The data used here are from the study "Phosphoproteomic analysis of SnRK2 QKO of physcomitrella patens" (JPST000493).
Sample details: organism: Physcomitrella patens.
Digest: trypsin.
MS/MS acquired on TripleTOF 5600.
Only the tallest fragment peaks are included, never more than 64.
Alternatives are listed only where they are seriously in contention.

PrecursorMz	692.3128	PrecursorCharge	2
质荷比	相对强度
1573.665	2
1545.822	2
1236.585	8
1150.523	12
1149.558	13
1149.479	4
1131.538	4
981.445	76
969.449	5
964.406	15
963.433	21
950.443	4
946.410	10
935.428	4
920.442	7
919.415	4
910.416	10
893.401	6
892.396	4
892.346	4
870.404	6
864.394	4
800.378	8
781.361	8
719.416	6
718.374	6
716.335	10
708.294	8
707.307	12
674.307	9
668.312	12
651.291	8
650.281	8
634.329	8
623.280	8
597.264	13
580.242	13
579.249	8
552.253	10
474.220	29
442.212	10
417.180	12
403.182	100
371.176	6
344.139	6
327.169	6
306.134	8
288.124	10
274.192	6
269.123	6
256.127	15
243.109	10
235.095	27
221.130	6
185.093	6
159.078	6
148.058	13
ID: QGTFYAGGQAPASQ(deam)
Est. probability: 0.98
Formula: C60H86N16O22 | Monoisotopic mass: 1382.6103 Da | Explained intensity: 72% | Cleavages seen: 8 of 13 | Stretches of unproven order: Q1-F4, G7-Q9
Fragment assignments: 403.182 = y4, 981.445 = b10, 474.220 = y5, 235.095 = y2, 963.433 = b10-H2O, 964.406 = b10-NH3, 580.242 = b5-NH3, 597.264 = b5, 148.058 = y1, 1149.558 = b12, 417.180 = b4-NH3, 668.312 = b6, 707.307 = b7-H2O, 243.109 = internal-GGQ, 288.124 = y3-H2O, 716.335 = y8, 910.416 = b9, 306.134 = y3, 579.249 = b5-H2O, 650.281 = b6-H2O, 651.291 = b6-NH3, 708.294 = b7-NH3, 1236.585 = b13, 159.078 = internal-GT, 269.123 = b3-H2O, 327.169 = internal-APAS, 893.401 = b9-NH3, 892.396 = b9-H2O, 950.443 = y10, 1131.538 = b12-H2O